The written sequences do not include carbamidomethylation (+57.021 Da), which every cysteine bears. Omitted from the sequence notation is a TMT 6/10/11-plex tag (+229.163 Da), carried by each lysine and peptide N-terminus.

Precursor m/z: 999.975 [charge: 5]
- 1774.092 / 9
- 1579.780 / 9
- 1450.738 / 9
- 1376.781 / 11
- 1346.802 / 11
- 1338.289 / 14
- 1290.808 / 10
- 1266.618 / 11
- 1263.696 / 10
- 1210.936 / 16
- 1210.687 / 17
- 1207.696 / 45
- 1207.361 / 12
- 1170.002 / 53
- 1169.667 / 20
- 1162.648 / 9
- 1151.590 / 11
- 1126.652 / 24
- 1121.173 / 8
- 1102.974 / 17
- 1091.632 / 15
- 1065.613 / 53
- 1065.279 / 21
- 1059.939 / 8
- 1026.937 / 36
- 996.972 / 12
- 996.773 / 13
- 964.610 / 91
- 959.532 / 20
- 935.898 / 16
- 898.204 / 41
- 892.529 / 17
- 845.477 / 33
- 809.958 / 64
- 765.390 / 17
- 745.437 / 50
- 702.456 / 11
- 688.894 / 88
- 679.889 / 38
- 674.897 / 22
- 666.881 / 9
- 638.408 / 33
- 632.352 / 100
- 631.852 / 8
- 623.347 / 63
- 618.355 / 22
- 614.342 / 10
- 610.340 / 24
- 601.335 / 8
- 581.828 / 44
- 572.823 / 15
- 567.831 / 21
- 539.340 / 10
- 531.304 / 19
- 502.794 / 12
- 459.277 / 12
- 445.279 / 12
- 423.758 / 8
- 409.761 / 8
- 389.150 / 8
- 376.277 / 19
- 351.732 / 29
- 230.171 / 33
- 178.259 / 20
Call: KDGSASGTTLLEALDCILPPTRPTDKPLRLPLQDVYK, very high
Modifications: only the fixed ones
Elemental formula: C212[13C]16H380N52[15N]4O65S
Backbone bonds with an ion: 21 of 36
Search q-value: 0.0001
Measured neutral mass: 4994.839 Da
Order not shown by the fragments: K1-D2, G3-S4, C16-I17, P19-R22, P23-D25, K26-L30, P31-D34
Matched peaks:
376.277  y(1)
539.340  y(2)
638.408  y(3)
1091.632  y(7)
964.610  y(12) 2+
1121.173  y(15) 2+
1346.802  y(19) 2+
898.204  y(19) 3+
935.898  y(20) 3+
1026.937  y(22) 3+
1065.279  y(23) 3+
1102.974  y(24) 3+
1126.652  y(25) 3+
1169.667  y(26) 3+
1207.361  y(27) 3+
702.456  b(2)
351.732  b(2) 2+
423.758  b(4) 2+
459.277  b(5) 2+
502.794  b(6) 2+
531.304  b(7) 2+
1162.648  b(8)
581.828  b(8) 2+
1263.696  b(9)
632.352  b(9) 2+
1376.781  b(10)
688.894  b(10) 2+
745.437  b(11) 2+
809.958  b(12) 2+
845.477  b(13) 2+
959.532  b(15) 2+
1338.289  y(19)-NH3 2+
572.823  b(8)-H2O 2+
623.347  b(9)-H2O 2+
679.889  b(10)-H2O 2+
389.150  int(LDC)
230.171  whole tag
1065.613  y(23) 3+ iso1
1170.002  y(26) 3+ iso1
1207.696  y(27) 3+ iso1

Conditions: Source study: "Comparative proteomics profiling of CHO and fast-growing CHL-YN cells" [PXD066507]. The biological material was derived from Cricetulus griseus. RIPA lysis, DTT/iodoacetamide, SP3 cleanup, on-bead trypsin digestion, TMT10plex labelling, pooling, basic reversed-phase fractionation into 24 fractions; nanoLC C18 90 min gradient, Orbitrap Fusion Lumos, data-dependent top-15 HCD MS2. The sample: tmt channels: CHO-K1-IgG cells, CHL-YN-IgG cells, lung tissue (triplicates); fraction: 24. For digestion, trypsin was used. Fragmentation was carried out by HCD, with Orbitrap Fusion Lumos as the instrument.